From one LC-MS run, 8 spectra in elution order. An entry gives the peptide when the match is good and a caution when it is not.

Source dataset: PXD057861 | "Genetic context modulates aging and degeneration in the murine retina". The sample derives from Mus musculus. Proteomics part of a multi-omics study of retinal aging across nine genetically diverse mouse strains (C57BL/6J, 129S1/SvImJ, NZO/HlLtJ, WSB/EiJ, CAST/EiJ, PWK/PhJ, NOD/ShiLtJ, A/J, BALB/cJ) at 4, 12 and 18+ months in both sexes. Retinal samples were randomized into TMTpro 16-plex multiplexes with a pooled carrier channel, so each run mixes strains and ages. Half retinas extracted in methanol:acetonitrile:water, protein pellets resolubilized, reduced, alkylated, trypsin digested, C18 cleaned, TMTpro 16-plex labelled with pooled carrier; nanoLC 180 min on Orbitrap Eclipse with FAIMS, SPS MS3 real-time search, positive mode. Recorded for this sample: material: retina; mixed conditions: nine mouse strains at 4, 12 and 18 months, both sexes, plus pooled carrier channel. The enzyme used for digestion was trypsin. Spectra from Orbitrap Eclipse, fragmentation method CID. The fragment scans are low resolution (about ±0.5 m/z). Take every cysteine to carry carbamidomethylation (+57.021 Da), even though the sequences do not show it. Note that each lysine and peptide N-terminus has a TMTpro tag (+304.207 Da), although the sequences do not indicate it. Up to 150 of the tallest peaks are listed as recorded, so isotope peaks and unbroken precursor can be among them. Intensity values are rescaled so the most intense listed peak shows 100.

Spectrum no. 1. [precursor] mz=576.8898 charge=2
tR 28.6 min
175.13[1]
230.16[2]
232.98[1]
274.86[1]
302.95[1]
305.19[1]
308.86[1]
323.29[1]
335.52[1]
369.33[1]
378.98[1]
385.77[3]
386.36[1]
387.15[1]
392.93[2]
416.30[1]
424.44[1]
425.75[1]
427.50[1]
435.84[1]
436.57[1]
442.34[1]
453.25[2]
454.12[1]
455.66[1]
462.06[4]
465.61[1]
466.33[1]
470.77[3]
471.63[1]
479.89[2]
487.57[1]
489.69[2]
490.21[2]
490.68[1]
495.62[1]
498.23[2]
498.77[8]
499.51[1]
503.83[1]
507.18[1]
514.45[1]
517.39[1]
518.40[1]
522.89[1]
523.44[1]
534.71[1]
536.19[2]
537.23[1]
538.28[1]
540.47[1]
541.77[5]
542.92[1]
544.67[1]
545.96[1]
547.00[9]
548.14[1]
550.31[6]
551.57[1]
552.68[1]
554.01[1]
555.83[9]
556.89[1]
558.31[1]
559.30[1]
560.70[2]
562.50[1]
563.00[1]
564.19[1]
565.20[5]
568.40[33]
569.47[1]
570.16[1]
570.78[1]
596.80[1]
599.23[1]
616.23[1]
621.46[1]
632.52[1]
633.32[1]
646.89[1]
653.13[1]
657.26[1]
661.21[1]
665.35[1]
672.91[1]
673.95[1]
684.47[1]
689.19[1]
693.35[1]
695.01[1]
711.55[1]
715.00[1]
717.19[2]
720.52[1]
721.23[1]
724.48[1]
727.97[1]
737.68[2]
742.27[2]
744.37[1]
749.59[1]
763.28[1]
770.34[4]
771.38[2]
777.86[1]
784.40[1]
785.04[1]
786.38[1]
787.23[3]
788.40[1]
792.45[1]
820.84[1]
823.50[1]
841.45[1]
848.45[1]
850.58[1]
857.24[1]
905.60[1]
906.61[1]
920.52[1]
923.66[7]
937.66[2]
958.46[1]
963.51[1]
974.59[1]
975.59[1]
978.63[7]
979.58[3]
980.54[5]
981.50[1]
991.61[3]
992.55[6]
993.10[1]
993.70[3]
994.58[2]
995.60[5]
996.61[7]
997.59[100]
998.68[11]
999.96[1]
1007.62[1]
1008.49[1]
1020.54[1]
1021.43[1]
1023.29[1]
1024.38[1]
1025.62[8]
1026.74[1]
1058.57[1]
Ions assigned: nothing assigned
Top hit: not identified

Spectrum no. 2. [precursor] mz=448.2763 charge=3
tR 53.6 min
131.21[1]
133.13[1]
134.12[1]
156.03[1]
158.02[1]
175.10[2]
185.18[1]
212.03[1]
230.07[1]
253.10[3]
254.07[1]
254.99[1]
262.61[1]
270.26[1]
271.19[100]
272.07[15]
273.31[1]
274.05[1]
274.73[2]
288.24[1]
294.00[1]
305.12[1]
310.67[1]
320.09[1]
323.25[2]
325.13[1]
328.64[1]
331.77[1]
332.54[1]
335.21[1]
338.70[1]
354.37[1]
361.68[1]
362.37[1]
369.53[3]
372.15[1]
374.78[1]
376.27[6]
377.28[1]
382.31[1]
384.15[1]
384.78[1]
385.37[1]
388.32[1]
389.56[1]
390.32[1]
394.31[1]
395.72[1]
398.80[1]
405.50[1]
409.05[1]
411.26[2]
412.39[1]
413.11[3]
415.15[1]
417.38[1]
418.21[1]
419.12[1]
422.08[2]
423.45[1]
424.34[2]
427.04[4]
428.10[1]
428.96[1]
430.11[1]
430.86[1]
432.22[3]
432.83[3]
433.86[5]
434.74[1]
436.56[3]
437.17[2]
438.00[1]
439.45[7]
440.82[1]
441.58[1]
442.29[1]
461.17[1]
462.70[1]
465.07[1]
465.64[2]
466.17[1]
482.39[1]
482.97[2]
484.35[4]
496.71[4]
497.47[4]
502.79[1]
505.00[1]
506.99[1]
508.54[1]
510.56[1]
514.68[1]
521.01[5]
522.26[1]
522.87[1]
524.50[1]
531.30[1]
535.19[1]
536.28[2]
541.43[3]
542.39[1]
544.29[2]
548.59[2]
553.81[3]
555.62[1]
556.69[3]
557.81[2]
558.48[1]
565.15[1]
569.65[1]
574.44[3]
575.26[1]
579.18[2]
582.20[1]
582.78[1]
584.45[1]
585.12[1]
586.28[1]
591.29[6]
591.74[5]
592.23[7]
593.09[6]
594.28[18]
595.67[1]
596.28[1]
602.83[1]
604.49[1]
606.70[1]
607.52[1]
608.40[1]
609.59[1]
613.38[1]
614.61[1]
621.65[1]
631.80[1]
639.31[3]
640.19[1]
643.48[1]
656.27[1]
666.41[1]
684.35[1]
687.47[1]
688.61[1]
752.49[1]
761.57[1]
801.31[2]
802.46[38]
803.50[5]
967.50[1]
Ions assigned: 175.10 y1+ +R, 541.43 y4+ +IRP, 271.19 y4++, 484.35 y8++, 376.27 b1+ +A, 574.44 b3+ +PT, 802.46 b5+ +ID, 377.28 b1+ 13C, 542.39 y4+ 13C, 575.26 b3+ 13C, 803.50 b5+ 13C
Top hit: APTIDIRPR - 0.90
Share of listed intensity explained: 43%
Organism: Mus musculus

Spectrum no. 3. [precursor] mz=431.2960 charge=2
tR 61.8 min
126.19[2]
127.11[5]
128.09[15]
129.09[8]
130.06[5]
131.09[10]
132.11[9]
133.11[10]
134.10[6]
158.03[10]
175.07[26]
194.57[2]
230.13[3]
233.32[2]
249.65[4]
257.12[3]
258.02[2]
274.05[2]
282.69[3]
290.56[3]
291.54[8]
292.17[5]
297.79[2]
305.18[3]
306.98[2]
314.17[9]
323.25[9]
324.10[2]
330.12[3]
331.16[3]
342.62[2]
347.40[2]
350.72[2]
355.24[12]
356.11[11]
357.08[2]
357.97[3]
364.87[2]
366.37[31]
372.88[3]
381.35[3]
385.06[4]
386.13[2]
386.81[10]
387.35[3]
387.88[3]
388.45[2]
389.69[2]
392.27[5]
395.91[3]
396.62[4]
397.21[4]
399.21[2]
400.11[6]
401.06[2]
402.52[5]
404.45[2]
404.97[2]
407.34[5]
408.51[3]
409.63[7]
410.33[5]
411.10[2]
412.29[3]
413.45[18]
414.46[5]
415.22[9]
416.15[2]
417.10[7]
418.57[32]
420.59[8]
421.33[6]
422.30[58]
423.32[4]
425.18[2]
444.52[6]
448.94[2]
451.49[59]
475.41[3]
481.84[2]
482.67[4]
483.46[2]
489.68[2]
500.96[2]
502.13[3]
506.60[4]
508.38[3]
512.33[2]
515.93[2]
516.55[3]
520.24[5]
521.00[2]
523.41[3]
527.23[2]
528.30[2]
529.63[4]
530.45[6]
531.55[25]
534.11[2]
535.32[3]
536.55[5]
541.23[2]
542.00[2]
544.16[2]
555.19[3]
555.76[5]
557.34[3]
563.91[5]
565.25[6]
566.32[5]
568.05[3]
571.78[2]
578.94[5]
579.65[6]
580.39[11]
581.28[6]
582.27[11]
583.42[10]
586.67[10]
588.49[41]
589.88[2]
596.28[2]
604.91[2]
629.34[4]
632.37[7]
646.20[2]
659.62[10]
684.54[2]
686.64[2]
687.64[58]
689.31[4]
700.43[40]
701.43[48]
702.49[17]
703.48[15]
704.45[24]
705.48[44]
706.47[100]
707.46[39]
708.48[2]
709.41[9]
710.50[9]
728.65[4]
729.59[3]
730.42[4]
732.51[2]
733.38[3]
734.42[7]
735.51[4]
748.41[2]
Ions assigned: nothing assigned
Top hit: none found

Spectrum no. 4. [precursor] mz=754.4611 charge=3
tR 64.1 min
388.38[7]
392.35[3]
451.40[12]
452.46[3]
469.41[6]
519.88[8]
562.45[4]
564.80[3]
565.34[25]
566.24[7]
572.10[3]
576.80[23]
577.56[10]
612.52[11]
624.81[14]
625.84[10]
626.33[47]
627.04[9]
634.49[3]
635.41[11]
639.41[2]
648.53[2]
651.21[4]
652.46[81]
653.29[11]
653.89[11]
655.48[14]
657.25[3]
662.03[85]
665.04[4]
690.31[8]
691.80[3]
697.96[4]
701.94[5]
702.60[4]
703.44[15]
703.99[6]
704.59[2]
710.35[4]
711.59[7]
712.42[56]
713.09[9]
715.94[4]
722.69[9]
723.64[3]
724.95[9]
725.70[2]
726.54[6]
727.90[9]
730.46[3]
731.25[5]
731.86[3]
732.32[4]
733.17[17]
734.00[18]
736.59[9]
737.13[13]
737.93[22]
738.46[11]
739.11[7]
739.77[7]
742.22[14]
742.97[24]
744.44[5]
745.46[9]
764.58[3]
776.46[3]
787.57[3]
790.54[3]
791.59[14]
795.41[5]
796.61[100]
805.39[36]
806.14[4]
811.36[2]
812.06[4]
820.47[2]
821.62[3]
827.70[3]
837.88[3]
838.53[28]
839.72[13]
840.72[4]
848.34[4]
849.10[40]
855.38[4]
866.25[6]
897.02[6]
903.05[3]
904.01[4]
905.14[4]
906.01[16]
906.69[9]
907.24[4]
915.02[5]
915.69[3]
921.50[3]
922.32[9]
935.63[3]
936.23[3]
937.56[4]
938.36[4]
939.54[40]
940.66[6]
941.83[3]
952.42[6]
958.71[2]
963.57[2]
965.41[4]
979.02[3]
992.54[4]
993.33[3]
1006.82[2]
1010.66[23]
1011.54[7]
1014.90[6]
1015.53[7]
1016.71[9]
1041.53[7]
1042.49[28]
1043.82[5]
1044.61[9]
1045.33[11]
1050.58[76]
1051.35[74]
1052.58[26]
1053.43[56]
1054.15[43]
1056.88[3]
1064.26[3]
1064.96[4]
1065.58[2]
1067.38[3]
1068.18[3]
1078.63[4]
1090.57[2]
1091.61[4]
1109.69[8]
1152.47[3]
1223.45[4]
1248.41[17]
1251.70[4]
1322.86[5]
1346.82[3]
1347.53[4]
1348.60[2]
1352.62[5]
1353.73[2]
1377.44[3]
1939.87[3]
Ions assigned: 451.40 y1+ +K, 565.34 y2+ +N, 652.46 y3+ +S, 838.53 y5+ +SV, 939.54 y6+ +T, 1010.66 y7+ +A, 1109.69 y8+ +V, 612.52 y9++ +N, 935.63 y12++ +KLT, 392.35 b1+ +S, 576.80 b5++, 626.33 b6++ +V, 1322.86 b7+ +A, 662.03 b7++, 712.42 b8++ +T, 805.39 b10++ +SV, 849.10 b11++ +S, 906.01 b12++ +N, 635.41 y3-NH3+, 820.47 y5-H2O+, 703.44 b8-H2O++, 796.61 a2+, 653.89 y10-H2O++ or b7-NH3++, 452.46 y1+ 13C, 566.24 y2+ 13C, 653.29 y3+ 13C, 839.72 y5+ 13C, 940.66 y6+ 13C, 1011.54 y7+ 13C
Top hit: SKLTNVATSVSNK - 0.99
Share of listed intensity explained: 43%
Organism: Mus musculus

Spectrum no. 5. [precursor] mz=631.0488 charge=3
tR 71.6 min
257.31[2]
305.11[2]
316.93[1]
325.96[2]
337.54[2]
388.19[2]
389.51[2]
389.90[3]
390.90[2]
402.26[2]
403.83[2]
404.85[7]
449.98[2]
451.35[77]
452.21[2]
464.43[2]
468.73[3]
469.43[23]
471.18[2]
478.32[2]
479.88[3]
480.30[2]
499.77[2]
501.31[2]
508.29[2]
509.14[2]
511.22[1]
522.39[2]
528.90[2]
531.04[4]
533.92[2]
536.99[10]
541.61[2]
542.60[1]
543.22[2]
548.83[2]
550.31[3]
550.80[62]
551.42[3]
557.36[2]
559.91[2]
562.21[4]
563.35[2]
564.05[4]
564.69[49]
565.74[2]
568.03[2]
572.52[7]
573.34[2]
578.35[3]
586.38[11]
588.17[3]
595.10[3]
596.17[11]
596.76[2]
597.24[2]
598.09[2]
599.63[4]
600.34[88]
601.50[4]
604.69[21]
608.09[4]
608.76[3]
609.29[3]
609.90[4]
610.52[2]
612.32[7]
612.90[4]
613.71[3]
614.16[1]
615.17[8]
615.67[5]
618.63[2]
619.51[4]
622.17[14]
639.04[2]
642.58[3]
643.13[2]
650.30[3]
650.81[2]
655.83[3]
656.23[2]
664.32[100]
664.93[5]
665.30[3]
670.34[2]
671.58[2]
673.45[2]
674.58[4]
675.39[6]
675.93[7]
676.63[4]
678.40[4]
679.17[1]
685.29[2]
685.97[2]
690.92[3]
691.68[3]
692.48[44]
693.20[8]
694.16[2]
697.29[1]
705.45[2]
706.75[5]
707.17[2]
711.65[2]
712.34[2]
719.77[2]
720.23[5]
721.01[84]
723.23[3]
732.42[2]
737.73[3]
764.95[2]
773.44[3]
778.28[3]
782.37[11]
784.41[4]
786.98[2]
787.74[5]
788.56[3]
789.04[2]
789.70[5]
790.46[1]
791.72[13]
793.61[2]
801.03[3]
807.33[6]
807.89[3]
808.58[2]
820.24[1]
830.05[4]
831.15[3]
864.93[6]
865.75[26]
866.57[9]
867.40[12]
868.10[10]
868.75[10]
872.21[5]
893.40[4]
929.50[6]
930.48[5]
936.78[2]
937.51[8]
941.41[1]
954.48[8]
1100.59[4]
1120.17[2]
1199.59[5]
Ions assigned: 451.35 y1+ +K, 564.69 y2+ +I, 692.48 y3+ +Q, 791.72 y4+ +V, 954.48 y5+ +Y, 612.32 b3+ +VHA, 808.58 b5+ +PV, 469.43 b6++ +E, 1100.59 b7+ +Y, 550.80 b7++, 600.34 b8++ +V, 664.32 b9++ +Q, 721.01 b10++ +I, 452.21 y1+ 13C, 565.74 y2+ 13C
Top hit: VHAPVEYVQIK - 0.99
Share of listed intensity explained: 53%

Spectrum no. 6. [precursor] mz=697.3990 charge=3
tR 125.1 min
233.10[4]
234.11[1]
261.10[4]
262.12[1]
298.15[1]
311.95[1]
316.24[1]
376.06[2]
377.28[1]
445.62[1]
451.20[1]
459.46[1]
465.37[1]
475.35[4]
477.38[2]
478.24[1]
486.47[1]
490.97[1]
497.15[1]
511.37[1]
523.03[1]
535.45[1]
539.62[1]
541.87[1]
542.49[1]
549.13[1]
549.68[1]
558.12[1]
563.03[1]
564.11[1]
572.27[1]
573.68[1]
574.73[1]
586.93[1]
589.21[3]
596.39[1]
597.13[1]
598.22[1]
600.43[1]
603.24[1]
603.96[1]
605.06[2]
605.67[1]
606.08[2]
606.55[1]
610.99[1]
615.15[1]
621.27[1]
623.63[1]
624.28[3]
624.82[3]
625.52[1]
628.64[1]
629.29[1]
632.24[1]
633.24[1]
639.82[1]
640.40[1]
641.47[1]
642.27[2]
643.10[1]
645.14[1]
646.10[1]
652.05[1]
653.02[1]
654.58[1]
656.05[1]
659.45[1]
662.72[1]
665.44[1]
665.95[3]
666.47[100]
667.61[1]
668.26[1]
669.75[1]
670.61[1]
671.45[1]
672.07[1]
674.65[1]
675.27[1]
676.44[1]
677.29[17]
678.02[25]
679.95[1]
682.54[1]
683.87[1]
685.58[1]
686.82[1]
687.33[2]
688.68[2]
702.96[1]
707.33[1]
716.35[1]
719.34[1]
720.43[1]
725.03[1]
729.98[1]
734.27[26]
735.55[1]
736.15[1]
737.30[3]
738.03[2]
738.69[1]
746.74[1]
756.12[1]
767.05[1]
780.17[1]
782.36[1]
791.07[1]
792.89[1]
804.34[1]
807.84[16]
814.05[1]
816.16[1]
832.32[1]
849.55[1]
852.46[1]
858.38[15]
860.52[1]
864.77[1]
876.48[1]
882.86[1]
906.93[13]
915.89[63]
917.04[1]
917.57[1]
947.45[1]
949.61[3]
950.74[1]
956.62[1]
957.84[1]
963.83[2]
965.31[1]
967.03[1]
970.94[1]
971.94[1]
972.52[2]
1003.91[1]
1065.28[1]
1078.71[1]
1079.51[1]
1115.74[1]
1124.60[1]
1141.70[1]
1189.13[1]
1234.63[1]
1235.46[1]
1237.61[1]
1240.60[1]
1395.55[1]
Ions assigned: nothing assigned
Top hit: not identified

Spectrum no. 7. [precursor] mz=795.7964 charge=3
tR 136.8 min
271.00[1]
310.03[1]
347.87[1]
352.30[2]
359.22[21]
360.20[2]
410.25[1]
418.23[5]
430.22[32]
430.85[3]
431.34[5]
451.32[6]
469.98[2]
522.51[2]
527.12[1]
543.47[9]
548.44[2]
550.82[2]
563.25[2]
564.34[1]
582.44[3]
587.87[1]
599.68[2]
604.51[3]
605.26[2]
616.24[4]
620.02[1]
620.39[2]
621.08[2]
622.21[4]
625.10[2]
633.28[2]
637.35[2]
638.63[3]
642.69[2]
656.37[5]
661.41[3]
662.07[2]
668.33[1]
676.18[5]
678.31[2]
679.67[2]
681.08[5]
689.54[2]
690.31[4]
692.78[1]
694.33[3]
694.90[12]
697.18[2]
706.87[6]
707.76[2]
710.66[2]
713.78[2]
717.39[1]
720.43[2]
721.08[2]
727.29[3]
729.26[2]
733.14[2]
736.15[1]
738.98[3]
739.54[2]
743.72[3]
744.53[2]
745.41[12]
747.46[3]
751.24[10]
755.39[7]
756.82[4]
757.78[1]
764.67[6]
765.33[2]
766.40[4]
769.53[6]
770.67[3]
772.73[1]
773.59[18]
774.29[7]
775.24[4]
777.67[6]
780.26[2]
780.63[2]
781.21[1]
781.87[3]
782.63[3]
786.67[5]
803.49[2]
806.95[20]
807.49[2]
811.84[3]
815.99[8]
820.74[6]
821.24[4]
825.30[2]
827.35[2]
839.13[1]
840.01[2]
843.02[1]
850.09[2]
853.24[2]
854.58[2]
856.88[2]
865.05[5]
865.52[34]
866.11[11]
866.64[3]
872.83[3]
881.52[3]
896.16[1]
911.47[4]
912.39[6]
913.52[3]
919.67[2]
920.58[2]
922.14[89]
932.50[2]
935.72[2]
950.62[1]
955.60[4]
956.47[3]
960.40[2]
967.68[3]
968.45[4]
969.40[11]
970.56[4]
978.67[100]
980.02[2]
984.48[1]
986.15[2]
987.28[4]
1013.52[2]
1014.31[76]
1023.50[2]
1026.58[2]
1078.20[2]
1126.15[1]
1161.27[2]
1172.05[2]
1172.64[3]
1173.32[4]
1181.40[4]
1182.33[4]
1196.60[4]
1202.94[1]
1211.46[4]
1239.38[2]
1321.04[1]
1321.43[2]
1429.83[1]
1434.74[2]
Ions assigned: 359.22 y3+ +PSR, 430.22 y4+ +A, 656.37 y6+ +LL, 755.39 y7+ +V, 854.58 y8+ +V, 955.60 y9+ +T, 418.23 b1+ +I, 745.41 b4+ +VVE, 1196.60 b9+, 865.52 b14++, 922.14 b15++ +L, 978.67 b16++ +L, 1014.31 b17++ +A, 806.95 b13-H2O++, 969.40 b16-H2O++, 543.47 y5+ or y10-NH3++, 360.20 y3+ 13C, 956.47 y9+ 13C
Top hit: IVVEPPDAASFTVVLLAPSR - 0.90
Share of listed intensity explained: 53%
Organism: Mus musculus

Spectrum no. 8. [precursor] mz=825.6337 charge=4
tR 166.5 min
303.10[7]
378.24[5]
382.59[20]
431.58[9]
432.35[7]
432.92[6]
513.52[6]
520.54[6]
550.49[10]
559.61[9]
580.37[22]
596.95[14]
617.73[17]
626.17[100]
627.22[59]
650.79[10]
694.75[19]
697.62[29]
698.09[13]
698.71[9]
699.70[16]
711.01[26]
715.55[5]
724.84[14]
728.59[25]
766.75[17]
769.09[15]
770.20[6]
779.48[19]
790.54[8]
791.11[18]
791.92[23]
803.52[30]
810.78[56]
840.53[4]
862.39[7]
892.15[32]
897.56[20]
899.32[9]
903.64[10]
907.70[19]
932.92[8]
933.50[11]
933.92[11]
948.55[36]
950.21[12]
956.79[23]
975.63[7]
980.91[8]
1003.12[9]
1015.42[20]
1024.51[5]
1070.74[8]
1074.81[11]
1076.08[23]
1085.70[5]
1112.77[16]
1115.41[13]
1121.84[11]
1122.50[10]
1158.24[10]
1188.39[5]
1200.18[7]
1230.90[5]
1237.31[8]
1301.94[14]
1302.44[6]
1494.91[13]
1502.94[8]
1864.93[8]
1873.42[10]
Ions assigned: nothing assigned
Top hit: unassigned